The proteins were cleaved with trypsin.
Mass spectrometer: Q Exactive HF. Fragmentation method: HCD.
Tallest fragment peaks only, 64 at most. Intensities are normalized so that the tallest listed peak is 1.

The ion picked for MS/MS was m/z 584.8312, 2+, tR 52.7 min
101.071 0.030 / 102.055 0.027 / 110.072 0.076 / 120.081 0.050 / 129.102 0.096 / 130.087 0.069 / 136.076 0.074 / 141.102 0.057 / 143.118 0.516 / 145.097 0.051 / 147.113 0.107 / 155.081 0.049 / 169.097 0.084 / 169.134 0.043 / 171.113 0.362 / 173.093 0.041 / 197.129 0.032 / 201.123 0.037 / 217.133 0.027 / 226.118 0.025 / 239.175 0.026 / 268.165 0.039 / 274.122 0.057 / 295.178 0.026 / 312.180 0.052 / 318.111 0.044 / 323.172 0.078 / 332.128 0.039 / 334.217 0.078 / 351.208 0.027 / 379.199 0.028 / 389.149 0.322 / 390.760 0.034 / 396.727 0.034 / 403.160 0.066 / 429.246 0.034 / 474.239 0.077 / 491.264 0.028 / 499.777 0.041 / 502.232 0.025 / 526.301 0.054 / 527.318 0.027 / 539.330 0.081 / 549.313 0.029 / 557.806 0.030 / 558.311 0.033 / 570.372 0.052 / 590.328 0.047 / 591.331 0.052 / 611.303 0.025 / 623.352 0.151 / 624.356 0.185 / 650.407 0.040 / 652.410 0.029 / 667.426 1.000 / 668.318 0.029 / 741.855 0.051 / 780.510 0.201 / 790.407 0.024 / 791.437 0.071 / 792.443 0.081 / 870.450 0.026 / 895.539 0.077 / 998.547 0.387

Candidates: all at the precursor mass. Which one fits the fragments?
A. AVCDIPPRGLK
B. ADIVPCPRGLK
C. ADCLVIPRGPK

Option A: AVCDIPPRGLK. How many b and y ions match? 14 for A, 3 for B and 6 for C.

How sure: almost certain
Annotation:
  129.102 y1-H2O+
  130.087 y1-NH3+
  143.118 a2+
  147.113 y1+
  171.113 b2+
  274.122 b3+
  318.111 internal VCD
  332.128 internal CDI
  334.217 y6++
  389.149 b4+
  390.760 y7++
  474.239 a5+
  491.264 y9-NH3++
  499.777 y9++
  502.232 b5+
  549.313 y10++
  570.372 y5+
  667.426 y6+
  780.510 y7+
  895.539 y8+
  998.547 y9+